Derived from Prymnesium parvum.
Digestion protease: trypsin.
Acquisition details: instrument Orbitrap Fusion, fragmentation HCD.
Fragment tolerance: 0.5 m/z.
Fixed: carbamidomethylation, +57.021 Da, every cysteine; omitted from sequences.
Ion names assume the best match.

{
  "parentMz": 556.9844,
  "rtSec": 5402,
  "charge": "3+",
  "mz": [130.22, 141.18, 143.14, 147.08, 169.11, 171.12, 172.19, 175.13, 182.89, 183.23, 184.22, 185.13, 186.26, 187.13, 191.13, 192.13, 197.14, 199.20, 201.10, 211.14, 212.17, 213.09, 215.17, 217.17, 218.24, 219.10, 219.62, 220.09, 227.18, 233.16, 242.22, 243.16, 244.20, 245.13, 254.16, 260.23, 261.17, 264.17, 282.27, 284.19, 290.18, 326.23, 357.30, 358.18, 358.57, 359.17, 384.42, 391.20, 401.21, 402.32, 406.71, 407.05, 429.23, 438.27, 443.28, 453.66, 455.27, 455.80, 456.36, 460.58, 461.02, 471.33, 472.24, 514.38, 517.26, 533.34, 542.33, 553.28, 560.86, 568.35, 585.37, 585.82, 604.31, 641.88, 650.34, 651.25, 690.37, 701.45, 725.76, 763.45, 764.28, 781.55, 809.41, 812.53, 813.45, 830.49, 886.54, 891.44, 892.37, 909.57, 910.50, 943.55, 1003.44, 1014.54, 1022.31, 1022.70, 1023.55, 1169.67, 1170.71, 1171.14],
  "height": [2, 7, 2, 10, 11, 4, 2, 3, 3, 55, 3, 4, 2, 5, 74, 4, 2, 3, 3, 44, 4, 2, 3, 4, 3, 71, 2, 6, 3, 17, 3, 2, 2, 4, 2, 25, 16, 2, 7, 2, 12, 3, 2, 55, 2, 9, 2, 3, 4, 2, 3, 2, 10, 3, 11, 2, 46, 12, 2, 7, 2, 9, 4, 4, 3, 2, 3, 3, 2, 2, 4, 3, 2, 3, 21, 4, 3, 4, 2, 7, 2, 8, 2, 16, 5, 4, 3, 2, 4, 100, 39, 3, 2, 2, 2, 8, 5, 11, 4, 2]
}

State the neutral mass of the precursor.
1667.931 Da [(m/z − 1.00728) × 3].

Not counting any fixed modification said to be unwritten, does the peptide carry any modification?
No modifications to list.

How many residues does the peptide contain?
Peptide length = 15 residues.

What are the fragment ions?
y8 909.57
a2 191.13
b2 219.10
y6++ or y3-NH3 358.18
y8++ 455.27
y8 iso1 910.50
y2 260.23
y7 812.53
b3 290.18
y10 1169.67
b8++ 429.23
y1 147.08
y9 1022.70
y7 iso1 813.45
y10++ 585.37
y10 iso1 1170.71
y2-H2O 242.22
y11++ 641.88
b2-H2O 201.10

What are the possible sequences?
AFAPIFIPPSRPDLK
P(correct): 0.99